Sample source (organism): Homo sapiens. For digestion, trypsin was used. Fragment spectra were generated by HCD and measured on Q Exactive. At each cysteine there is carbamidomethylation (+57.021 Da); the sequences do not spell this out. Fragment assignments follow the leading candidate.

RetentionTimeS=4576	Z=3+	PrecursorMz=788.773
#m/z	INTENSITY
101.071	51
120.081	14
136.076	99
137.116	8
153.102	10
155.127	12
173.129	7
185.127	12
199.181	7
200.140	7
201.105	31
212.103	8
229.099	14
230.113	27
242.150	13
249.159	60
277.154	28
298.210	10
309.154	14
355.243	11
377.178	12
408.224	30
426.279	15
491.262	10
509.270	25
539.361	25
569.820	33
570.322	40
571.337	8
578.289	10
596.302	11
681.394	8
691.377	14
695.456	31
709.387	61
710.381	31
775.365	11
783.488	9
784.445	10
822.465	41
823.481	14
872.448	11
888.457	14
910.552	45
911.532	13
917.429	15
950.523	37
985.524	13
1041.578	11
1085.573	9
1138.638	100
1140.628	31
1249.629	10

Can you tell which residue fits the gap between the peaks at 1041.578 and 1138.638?
The separation is 97.060, consistent with proline (P) at residue mass 97.053.

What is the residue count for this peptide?
Peptide length = 22 residues.

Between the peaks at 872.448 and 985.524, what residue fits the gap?
The spacing comes out at 113.076. That corresponds to leucine or isoleucine (L/I), residue mass 113.084.

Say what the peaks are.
[(101.07, "Imm-Q"), (136.08, "Imm-Y"), (137.12, "y1-H2O"), (155.13, "y1"), (185.13, "internal-LA"), (201.11, "internal-PM-CO"), (212.10, "internal-PN"), (229.10, "internal-PM"), (242.15, "internal-IQ"), (249.16, "a2"), (277.15, "b2"), (309.15, "internal-PPN"), (355.24, "y3"), (408.22, "internal-PPNV"), (426.28, "y4"), (509.27, "internal-PPNVT"), (539.36, "y5"), (569.82, "y11 2+"), (570.32, "y11 2+ iso1"), (596.30, "internal-PPNVTS"), (681.39, "y13-H2O 2+"), (695.46, "y7"), (872.45, "b8"), (910.55, "y9"), (985.52, "b9"), (1041.58, "y10"), (1138.64, "y11")]

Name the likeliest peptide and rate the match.
1. YLPPNVTSLIQPMSQGVLATVK(+8), 99%